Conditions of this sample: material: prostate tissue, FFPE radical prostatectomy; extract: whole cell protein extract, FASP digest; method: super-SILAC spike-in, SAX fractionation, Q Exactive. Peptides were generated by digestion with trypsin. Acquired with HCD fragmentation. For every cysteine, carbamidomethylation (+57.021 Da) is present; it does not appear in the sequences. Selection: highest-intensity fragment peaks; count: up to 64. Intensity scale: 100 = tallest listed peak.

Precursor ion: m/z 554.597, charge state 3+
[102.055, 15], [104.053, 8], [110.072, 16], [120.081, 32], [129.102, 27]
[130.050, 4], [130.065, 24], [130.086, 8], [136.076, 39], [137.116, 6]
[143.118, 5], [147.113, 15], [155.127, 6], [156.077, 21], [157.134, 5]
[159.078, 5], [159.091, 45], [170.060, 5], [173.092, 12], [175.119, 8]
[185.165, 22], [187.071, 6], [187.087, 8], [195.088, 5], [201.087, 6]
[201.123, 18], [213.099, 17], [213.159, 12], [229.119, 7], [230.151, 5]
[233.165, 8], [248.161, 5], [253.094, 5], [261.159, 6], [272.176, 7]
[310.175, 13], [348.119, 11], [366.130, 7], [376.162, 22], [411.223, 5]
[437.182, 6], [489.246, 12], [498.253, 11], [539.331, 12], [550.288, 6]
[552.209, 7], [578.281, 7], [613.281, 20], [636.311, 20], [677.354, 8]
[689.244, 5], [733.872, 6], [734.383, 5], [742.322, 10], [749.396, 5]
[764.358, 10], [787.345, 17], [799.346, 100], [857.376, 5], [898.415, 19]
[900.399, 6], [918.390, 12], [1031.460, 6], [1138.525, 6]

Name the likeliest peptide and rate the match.
VLN[Deamidated]SYWVGEDSTYK - 99%

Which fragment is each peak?
Imm-E 102.055; y1-H2O 129.102; y1-NH3 130.086; Imm-Y 136.076; y1 147.113; GE-CO internal 159.078; Imm-W 159.091; a2 185.165; GE internal 187.071; LN[Deamidated]-CO internal 201.123; b2 213.159; LN[Deamidated] internal 229.119; y2 310.175; N[Deamidated]SY-H2O internal 348.119; N[Deamidated]SY internal 366.130; y3 411.223; SYW internal 437.182; y4 498.253; a5 550.288; N[Deamidated]SYW internal 552.209; b5 578.281; y5 613.281; y6 742.322; b6 764.358; y7 799.346; y8 898.415

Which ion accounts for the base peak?
Identity of m/z 799.346: y7 - the last 7 residues (GEDSTYK), charge 1+.

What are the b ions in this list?
b2, b5 and b6.

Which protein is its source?
Large ribosomal subunit protein eL15 (RPL15, P61313), residues 115 to 128.